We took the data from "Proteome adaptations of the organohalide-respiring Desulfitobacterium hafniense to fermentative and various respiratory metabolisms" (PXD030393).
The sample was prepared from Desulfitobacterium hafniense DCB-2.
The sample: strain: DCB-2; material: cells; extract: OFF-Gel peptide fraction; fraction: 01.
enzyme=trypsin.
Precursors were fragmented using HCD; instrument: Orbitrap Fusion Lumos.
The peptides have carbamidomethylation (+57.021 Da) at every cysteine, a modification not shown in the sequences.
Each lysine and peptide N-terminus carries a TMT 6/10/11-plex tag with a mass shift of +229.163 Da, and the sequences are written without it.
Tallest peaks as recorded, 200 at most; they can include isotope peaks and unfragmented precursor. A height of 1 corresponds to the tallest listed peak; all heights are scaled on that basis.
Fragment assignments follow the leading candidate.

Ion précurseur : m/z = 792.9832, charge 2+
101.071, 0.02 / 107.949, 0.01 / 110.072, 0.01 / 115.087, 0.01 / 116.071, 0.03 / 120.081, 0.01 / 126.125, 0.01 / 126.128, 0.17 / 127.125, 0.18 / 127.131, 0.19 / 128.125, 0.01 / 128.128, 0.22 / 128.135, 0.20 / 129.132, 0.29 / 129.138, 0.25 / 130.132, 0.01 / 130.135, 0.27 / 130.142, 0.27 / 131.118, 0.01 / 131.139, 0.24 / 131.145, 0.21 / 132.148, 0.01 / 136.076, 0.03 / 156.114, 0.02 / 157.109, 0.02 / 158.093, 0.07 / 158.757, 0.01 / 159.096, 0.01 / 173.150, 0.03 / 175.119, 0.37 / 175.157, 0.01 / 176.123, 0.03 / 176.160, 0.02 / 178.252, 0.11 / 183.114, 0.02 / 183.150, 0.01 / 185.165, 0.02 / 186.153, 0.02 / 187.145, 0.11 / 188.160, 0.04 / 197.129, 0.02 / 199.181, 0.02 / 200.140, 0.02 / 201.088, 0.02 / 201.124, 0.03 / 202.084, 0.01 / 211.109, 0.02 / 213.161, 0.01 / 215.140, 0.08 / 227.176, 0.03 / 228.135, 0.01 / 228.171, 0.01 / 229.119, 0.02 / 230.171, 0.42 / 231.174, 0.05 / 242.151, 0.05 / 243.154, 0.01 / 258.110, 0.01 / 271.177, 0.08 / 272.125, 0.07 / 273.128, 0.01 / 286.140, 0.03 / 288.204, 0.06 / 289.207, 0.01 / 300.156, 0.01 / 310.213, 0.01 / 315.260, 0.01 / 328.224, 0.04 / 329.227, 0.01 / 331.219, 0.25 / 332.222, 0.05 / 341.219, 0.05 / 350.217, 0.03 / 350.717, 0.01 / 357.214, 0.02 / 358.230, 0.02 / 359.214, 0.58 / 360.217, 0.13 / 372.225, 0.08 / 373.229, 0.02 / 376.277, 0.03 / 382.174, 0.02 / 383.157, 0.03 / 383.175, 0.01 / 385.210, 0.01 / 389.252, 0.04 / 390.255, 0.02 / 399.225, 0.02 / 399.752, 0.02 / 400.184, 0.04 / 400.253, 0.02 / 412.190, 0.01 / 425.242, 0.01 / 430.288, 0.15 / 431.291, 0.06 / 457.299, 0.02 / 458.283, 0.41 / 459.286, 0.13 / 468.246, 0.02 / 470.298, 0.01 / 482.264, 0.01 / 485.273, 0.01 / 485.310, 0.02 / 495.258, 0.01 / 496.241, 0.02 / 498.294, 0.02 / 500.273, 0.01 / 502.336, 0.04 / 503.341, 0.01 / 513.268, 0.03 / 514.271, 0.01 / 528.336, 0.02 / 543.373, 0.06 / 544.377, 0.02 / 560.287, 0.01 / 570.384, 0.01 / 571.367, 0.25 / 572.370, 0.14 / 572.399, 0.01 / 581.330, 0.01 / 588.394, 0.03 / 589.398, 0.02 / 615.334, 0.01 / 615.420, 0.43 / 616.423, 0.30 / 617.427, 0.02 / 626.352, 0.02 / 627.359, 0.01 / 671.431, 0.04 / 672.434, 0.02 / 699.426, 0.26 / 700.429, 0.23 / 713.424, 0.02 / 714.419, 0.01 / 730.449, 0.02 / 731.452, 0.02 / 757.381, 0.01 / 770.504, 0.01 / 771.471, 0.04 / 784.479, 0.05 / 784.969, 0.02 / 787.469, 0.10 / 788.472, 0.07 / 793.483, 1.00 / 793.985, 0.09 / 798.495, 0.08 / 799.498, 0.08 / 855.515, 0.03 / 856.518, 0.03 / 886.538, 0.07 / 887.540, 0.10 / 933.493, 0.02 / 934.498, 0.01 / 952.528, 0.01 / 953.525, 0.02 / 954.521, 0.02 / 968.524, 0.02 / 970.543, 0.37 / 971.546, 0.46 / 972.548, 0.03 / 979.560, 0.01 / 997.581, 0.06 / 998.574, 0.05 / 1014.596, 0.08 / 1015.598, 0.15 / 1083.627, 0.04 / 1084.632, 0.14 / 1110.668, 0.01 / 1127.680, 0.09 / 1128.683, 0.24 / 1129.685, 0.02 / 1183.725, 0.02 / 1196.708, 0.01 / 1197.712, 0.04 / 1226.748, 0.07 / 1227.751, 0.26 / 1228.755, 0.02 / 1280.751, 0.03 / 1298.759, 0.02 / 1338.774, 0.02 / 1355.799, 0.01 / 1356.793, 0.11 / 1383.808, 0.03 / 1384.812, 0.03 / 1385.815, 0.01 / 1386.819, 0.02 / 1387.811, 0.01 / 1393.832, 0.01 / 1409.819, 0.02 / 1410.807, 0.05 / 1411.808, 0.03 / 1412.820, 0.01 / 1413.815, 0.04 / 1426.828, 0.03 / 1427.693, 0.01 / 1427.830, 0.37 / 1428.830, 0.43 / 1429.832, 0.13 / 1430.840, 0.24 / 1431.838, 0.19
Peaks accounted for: y1 +R at 175.119, y2 +L at 288.204, y3 +T at 389.252, y4 +I at 502.336, y5 +I at 615.420, y6 +D at 730.449, y7 +G at 787.469, y8 +V at 886.538, y9 +Q at 1014.596, y10 +I at 1127.680, y11 +V at 1226.748, b1 +E at 359.214, b2 +V at 458.283, b3 +I at 571.367, b4 +Q at 699.426, b5 +V at 798.495, b6 +G at 855.515, b7 +D at 970.543, b8 +I at 1083.627, b9 +I at 1196.708, y1-18 at 157.109, y1-17 at 158.093, y2-17 at 271.177, y3-17 at 372.225, y4-17 at 485.310, y6-17 at 713.424, y6-17^2+ at 357.214, b7-18 at 952.528, b7-17 at 953.525, a1 at 331.219, a2 at 430.288, a3 at 543.373, a4 at 671.431, a5 at 770.504, internal VI-28 at 185.165, internal IT-28 at 187.145, internal IT-18 at 197.129, internal II-28 at 199.181, internal QV-28 at 200.140, internal DI-28 at 201.124, internal VI at 213.161, internal IT at 215.140, internal II at 227.176, internal QV at 228.135, internal DI at 229.119, internal IQ at 242.151, internal VGD at 272.125, internal GDI at 286.140, internal IIT-18 at 310.213, internal IIT at 328.224, internal VIQ at 341.219, internal VGDI at 385.210, internal GDII at 399.225, internal QVGD at 400.184, Imm-Q at 101.071, cleaved tag at 230.171, reporter at 126.125, reporter at 126.128, reporter at 127.125, reporter at 127.131, reporter at 128.125, reporter at 128.128, reporter at 128.135, reporter at 129.132, reporter at 129.138, reporter at 130.132, reporter at 130.135, reporter at 130.142, reporter at 131.139, reporter at 131.145, reporter iso1 at 132.148, y1-17 iso1 at 159.096, y1 iso1 at 176.123, cleaved tag iso1 at 231.174, internal IQ iso1 at 243.154, internal VGD iso1 at 273.128, y2 iso1 at 289.207, internal IIT iso1 at 329.227, a1 iso1 at 332.222, b1 iso1 at 360.217, y3-17 iso1 at 373.229, y3 iso1 at 390.255, a2 iso1 at 431.291, b2 iso1 at 459.286, y4 iso1 at 503.341, a3 iso1 at 544.377, b3 iso1 at 572.370, y5 iso1 at 616.423, y5 iso2 at 617.427, a4 iso1 at 672.434, b4 iso1 at 700.429, y7 iso1 at 788.472, b5 iso1 at 799.498, b7-17 iso1 at 954.521
Top hit: EVIQVGDIITLR
Confidence: firm
Theoretical neutral mass: 1583.9449 Da | Error: +4.4 ppm | Intensity explained: 61% | Species: Desulfitobacterium hafniense | Stretches of unproven order: none